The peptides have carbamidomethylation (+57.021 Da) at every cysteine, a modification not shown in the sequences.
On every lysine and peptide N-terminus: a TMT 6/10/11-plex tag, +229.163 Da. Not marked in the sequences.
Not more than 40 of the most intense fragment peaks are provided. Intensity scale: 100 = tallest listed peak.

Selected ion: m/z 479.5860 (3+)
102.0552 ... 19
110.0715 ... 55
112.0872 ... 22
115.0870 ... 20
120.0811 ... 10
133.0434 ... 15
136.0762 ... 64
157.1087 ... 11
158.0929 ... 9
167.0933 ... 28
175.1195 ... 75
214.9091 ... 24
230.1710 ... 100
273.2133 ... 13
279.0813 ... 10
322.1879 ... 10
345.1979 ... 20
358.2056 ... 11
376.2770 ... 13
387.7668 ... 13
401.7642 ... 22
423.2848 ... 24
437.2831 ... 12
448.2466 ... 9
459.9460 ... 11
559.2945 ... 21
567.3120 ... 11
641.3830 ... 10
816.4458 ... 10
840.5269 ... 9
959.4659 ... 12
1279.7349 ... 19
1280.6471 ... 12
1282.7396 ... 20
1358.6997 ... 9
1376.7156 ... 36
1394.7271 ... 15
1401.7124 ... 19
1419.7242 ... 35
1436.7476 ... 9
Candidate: DVDREDRFR (near certain)
Elemental formula: C57[13C]4H98N19[15N]O20; Mass error: -0.6 ppm; Intensity explained: 38%; Backbone bonds with an ion: 6 of 8; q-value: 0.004; Protein's organism: Homo sapiens; Observed mass: 1435.736 Da
What each peak is: 102.0552 -> Imm-E, 112.0872 -> Imm-R-NH3, 120.0811 -> Imm-F, 157.1087 -> y1-H2O, 158.0929 -> y1-NH3, 175.1195 -> y1, 230.1710 -> whole tag, 322.1879 -> y2, 345.1979 -> b1, 358.2056 -> b4++, 559.2945 -> b3, 959.4659 -> b6, 1436.7476 -> prec

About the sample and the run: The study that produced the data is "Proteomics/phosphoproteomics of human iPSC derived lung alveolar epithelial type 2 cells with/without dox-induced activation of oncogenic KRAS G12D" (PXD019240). Sampled organism(s): Homo sapiens. Experimental condition: strain: iPSC line with NKX2-1 GFP and SFTPC tdTomato reporters; material: iPSC-derived alveolar epithelial type 2 cells; genotype: doxycycline-inducible KRAS G12D in AAVS1; extract: whole proteome; tmt mix: doxycycline vs vehicle. Protease for the digest: trypsin. Analysis was carried out on Q Exactive HF-X. Fragment peaks have been charge-reduced to 1+ wherever their charge could be determined.